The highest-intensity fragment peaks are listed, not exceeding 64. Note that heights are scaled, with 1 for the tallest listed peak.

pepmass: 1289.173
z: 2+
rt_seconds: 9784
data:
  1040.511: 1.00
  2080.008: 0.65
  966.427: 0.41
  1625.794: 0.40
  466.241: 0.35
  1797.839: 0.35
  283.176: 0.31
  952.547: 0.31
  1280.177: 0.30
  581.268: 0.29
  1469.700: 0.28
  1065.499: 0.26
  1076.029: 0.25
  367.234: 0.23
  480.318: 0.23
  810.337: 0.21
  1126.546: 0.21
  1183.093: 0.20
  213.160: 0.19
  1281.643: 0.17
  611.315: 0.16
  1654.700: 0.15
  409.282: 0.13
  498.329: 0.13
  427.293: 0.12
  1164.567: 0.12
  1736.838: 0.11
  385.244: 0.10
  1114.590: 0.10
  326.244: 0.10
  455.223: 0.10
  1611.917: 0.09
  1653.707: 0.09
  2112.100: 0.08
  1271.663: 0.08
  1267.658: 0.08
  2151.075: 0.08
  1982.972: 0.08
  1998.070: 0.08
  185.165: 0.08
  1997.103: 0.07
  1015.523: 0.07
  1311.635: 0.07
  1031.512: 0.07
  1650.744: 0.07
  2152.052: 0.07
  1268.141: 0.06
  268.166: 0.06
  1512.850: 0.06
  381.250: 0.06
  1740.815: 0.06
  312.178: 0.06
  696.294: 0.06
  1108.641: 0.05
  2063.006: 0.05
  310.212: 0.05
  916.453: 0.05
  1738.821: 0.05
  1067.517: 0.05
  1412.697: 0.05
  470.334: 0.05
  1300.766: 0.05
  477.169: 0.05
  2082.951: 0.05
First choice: VILTAPGKGDGVGTFVVGVNDDQYR [99%]
Chemical formula: C114H181N31O37; Monoisotopic mass: 2576.3235 Da; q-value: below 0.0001; Order taken from the database: V1-I2, G7-K8, G11-V12, G13-T14, G18-V19, Q23-R25
Identified fragments: a(2) = 185.165; b(2) = 213.160; int PGK = 283.176; b(3) = 326.244; b(4)-H2O = 409.282; b(4) = 427.293; int PGKGD = 455.223; y(3) = 466.241; a(5) = 470.334; b(5)-H2O = 480.318; b(5) = 498.329; y(4) = 581.268; y(5) = 696.294; y(6) = 810.337; b(10) = 952.547; y(8) = 966.427; y(20)-H2O^2 = 1031.512; y(20)^2 = 1040.511; y(9) = 1065.499; y(21)-NH3^2 = 1067.517; y(21)^2 = 1076.029; b(12) = 1108.641; y(22)^2 = 1126.546; y(10) = 1164.567; y(23)^2 = 1183.093; precursor-H2O^2 = 1280.177; y(11) = 1311.635; y(13) = 1469.700; b(16) = 1512.850; b(17) = 1611.917; y(15) = 1625.794; y(16) = 1740.815; y(17) = 1797.839; y(19) = 1982.972; y(20) = 2080.008; b(22) = 2112.100

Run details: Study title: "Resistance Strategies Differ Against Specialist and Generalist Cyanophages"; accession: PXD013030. Sample conditions: organism: Synechococcus; treatment: cyanophage infection. The protease here was trypsin. The instrument in this experiment was Q Exactive; ions were fragmented by HCD.